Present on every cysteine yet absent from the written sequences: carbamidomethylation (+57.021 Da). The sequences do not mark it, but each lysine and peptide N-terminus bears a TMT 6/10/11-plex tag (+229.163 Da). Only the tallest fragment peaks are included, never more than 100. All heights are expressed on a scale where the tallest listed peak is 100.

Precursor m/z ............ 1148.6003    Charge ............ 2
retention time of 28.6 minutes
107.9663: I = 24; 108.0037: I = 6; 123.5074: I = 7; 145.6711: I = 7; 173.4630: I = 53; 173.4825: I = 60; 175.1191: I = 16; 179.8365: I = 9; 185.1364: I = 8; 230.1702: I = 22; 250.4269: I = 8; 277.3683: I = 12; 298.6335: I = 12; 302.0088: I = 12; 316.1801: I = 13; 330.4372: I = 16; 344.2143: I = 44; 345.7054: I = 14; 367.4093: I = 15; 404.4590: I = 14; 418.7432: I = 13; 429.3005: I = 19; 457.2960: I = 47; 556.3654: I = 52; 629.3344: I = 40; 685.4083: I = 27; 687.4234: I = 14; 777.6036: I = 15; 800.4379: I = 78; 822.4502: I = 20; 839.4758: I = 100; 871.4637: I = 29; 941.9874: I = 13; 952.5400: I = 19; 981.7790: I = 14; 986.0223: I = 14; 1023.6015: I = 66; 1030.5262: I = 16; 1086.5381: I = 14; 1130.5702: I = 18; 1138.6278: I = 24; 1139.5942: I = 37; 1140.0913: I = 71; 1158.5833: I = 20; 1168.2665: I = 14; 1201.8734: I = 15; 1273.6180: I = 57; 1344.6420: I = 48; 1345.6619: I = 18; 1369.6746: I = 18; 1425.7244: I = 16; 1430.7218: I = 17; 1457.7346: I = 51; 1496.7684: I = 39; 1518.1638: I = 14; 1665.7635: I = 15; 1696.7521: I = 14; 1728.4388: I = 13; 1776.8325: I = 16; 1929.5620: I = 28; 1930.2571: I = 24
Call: NLVEDAGTEDAIPLPNVSGR (prob. 99%)
Molecular formula: C95[13C]4H163N26[15N]O35
Intensity explained: 60%
Protein match: SKP1-like protein (CHLRE_12g501200v5, A8IJ79)
Protein positions: 30-49
Order not fixed by the main ion series: G7-E9, P13-L14, P15-G19
Interpreted peaks: 839.4758 [y8]; 800.4379 [b5]; 1140.0913 [parent-NH3++]; 1023.6015 [y10]; 1273.6180 [b10]; 556.3654 [b3]; 1457.7346 [b12]; 1344.6420 [b11]; 457.2960 [b2]; 344.2143 [b1]; 629.3344 [y6]; 1496.7684 [y15]; 1139.5942 [parent-H2O++]; 871.4637 [b6]; 685.4083 [b4]; 1138.6278 [y11]; 230.1702 [cleaved tag]; 1158.5833 [b9]; 822.4502 [y8-NH3]; 952.5400 [y9]; 429.3005 [a2]; 175.1191 [y1]; 1425.7244 [y14]

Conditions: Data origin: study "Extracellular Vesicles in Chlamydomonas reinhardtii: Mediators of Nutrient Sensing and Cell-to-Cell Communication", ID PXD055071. The sample analysed here came from Chlamydomonas reinhardtii. Conditions of this sample: material: extracellular vesicles from culture medium. The protease here was trypsin. Instrument and fragmentation method: Orbitrap Fusion, HCD.